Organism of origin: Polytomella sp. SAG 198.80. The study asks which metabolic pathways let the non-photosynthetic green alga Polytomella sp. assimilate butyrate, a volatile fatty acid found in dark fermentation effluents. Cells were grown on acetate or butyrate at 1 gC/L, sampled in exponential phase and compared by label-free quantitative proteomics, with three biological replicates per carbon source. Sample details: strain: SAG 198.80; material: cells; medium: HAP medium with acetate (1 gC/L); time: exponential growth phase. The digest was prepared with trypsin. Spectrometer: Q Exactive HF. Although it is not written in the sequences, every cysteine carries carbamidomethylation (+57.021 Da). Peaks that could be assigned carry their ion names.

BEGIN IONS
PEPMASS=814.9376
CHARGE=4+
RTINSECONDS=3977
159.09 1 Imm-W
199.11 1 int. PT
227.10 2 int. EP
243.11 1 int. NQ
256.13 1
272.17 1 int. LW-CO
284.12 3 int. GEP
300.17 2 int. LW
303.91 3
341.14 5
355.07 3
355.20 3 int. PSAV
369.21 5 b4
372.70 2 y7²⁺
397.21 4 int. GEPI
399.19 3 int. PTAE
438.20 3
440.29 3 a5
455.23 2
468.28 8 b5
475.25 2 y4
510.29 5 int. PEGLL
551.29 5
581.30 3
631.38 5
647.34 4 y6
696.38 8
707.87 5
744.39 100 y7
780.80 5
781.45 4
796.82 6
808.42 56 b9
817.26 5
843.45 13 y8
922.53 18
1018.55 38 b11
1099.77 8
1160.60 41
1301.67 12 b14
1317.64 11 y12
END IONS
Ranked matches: {"LPSAVPGGEPIPEGLLWLLMTNQVPTAEQAK": "strong"}
Molecular formula: C148H238N36O44S
Theoretical neutral mass: 3255.7213 Da
Matched intensity: 68%
Backbone bonds with an ion: 10 of 30
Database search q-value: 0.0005
Protein match: Citrate synthase (PPAR00522_LOCUS15355, A0A6U0X887)
Location: 107-137
Observed mass: 3255.721 Da
Order not fixed by the main ion series: L1-A4, P6-E9, P10-I11, P12-G14, L15-L19, M20-Q23, T26-A27, E28-K31